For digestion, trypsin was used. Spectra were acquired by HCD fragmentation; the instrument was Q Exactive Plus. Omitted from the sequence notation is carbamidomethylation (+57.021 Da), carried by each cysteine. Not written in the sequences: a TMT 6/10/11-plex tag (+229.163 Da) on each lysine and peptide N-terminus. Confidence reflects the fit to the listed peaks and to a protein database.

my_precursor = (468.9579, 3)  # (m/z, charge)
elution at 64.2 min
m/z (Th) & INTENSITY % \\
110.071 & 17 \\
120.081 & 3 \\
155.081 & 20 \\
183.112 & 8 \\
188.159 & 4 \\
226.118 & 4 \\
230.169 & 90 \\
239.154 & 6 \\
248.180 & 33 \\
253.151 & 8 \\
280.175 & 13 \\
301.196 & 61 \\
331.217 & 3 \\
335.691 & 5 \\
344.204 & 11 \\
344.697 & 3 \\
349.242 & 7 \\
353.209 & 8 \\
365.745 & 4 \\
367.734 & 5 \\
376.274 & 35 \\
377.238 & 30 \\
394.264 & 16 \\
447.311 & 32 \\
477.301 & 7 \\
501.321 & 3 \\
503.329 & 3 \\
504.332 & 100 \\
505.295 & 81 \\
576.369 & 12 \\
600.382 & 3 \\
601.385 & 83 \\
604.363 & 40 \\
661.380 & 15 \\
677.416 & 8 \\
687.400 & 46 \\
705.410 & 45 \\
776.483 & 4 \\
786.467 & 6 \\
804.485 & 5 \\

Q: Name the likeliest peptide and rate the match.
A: FQVTVPGAK
P(correct): 0.99

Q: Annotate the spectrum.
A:
m/z 120.08: imm(F)
m/z 155.08: internal PG
m/z 226.12: internal PGA
m/z 230.17: tag ion
m/z 301.20: y4(2+)
m/z 349.24: a1
m/z 376.27: y1
m/z 377.24: b1
m/z 447.31: y2
m/z 477.30: a2
m/z 504.33: y3
m/z 505.30: b2
m/z 576.37: a3
m/z 601.39: y4
m/z 604.36: b3
m/z 677.42: a4
m/z 687.40: b4-H2O
m/z 705.41: b4
m/z 776.48: a5
m/z 786.47: b5-H2O
m/z 804.49: b5